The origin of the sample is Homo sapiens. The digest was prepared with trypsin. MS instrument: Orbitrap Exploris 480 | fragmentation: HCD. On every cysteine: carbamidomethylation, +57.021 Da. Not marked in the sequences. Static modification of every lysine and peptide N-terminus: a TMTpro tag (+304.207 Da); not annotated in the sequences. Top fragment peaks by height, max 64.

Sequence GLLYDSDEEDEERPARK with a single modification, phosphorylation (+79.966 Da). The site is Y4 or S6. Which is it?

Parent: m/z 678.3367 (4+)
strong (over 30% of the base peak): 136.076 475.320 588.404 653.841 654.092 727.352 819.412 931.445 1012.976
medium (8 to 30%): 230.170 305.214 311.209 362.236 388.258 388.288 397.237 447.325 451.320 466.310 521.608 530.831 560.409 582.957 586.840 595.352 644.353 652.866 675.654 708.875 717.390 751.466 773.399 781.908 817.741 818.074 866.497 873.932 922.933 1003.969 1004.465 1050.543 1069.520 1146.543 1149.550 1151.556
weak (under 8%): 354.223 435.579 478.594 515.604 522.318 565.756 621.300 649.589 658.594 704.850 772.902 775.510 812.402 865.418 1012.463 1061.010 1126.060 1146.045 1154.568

With the modification on S6 there is a fit to b4+ at 751.466 and b5+ at 866.497; with it on Y4 there is not. Modified at S6: GLLYDS(+79.97)DEEDEERPARK.

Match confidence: near certain, 99%
Peak identities:
  654.092 prec-H3PO4++++ M+1
  588.404 b3+
  475.320 b2+
  653.841 prec-H3PO4++++
  136.076 imm. Y
  1012.976 y14-H3PO4++
  931.445 y13-H3PO4++
  1069.520 y15-H3PO4++
  305.214 cleaved tag
  362.236 b1+
  595.352 y7++
  781.908 y10++
  751.466 b4+
  873.932 y12-H3PO4++
  521.608 y10+++
  451.320 y1+
  397.237 y7+++
  447.325 a2+
  1050.543 b7-H3PO4+
  652.866 y8++
  644.353 y8-NH3++
  773.399 y10-NH3++
  311.209 y5+++
  560.409 a3+
  388.258 y4++
  708.875 y9-NH3++
  586.840 y7-NH3++
  866.497 b5+
  466.310 y5++
  717.390 y9++
  530.831 y6++
  775.510 y4+
  772.902 y10-H2O++
  478.594 y9+++
  354.223 y6+++
  435.579 y8+++
  1126.060 y16-H3PO4++
  522.318 y6-NH3++